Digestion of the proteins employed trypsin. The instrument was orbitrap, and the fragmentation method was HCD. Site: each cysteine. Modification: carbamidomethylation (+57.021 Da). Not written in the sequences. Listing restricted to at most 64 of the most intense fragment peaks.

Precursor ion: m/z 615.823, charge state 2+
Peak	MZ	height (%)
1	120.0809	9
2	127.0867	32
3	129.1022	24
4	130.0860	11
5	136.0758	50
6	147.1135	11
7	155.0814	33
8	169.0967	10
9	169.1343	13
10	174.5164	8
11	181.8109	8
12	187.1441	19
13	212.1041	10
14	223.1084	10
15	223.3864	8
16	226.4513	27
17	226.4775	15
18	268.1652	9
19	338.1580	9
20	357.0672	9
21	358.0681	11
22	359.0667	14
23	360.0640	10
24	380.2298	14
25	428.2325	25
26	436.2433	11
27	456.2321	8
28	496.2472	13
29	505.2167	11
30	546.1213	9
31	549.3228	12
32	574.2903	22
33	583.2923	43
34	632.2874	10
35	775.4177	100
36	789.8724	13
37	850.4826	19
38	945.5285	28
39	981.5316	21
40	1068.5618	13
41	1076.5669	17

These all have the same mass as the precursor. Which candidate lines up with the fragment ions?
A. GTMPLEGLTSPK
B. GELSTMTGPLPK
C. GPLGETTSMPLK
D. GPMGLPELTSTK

D, sequence GPMGLPELTSTK. For the b and y ions, the match counts are 1 for A, 1 for B, 4 for C and 8 for D.

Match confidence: firm, 99%
Explained peaks:
147.1135: y1
436.2433: y4
549.3228: y5
775.4177: y7
945.5285: y9
1076.5669: y10
155.0814: b2
456.2321: b5
129.1022: y1-H2O
130.0860: y1-NH3
127.0867: a2
428.2325: a5
268.1652: internal GLP